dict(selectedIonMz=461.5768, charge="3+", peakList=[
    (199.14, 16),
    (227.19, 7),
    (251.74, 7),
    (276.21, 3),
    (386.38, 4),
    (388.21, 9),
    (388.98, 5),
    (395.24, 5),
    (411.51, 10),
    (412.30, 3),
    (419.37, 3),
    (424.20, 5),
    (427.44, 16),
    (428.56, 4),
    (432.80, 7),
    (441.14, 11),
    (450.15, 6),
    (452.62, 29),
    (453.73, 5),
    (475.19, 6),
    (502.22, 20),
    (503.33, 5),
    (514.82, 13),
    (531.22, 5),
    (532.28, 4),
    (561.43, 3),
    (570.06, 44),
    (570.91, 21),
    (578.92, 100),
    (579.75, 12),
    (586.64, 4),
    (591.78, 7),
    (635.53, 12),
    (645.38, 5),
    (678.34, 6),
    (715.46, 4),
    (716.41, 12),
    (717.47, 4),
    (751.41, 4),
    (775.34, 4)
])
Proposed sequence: LIQNHQFPTER, almost certain
Calculated monoisotopic mass: 1381.7102 Da | Error: -1.2 ppm | Explained intensity: 56% | Cleavages seen: 4 of 10 | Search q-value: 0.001 | Neutral mass: 1381.709 Da | Order not shown by the fragments: N4-F7, P8-R11
What each peak is:
- y4, 502.22
- y8²⁺, 514.82
- y9²⁺, 578.92
- y10²⁺, 635.53
- b2, 227.19
- b7²⁺, 441.14
- y3-NH3, 388.21
- y9-H2O²⁺, 570.06
- b6-H2O, 716.41
- a2, 199.14
- y4 M+1, 503.33
- b6-H2O M+1, 717.47

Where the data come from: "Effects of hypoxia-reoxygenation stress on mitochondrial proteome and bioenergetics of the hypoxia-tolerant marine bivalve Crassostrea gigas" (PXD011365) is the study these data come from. The sample was taken from Magallana gigas. Sample conditions: material: gill mitochondria; extract: phosphoprotein-enriched mitochondrial proteins. Enzyme used for proteolysis: trypsin. Low-resolution MS/MS; allow 0.5 m/z on fragment masses.